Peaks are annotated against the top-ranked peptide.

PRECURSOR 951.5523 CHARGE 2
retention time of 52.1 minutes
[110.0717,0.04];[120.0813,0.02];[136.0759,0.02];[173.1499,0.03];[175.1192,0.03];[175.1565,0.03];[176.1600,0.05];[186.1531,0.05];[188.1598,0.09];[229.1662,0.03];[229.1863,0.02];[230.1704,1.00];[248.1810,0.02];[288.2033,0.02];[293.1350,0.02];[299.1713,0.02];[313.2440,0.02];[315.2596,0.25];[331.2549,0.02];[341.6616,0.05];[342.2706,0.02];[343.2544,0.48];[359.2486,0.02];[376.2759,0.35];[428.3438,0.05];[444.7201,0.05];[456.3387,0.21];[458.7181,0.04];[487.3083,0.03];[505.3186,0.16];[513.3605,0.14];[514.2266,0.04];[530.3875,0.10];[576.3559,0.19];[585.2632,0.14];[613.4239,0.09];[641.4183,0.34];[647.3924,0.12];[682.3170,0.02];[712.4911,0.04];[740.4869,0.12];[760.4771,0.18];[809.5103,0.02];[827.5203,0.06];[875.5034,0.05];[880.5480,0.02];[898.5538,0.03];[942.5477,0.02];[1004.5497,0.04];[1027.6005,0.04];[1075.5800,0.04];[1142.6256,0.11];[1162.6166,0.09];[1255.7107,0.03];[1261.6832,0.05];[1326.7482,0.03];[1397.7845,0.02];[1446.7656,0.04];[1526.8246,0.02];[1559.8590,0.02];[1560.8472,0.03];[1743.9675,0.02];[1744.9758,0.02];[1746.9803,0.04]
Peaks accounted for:
mz,ion
230.17,whole tag
299.17,int LGQ
315.26,a1
343.25,b1
359.25,y1-NH3
376.28,y1
428.34,a2
456.34,b2
487.31,y2-H2O
505.32,y2
513.36,b3
576.36,y3
613.42,a4
641.42,b4
647.39,y4
712.49,a5
740.49,b5
760.48,y5
809.51,b6-H2O
827.52,b6
875.50,y6
880.55,b7-H2O
898.55,b7
942.55,parent-H2O++
1004.55,y7
1027.60,b8
1075.58,y8
1142.63,b9
1162.62,y9
1255.71,b10
1261.68,y10
1326.75,b11
1397.78,b12
1446.77,y12
1526.82,b13
1559.86,y13
Hits:
- [TMT6plex]-LLGQVSAEDLAAEK[TMT6plex]	99%
Modified residues: a TMT 6/10/11-plex tag on the N-terminus and a TMT 6/10/11-plex tag on K14
Molecular formula: C78[13C]8H146N18[15N]2O27
Calculated monoisotopic mass: 1901.0875 Da
Precursor error: +1.3 ppm
Intensity explained: 82%
Protein's organism: Mus musculus

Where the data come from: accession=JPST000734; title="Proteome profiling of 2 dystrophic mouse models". Species: Mus musculus. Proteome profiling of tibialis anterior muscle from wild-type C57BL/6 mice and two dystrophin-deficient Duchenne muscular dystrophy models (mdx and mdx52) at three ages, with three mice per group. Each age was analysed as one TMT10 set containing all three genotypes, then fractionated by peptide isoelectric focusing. Conditions of this sample: strain: C57BL/6 background; material: tibialis anterior muscle; health: mixed: healthy and Duchenne muscular dystrophy models; time: 16 weeks of age; multiplexed genotypes: wild type, mdx, mdx52 (3 mice each); fraction: IEF fraction 30. Digested with trypsin. The fragmentation method was HCD, and the measurements were made on Q Exactive.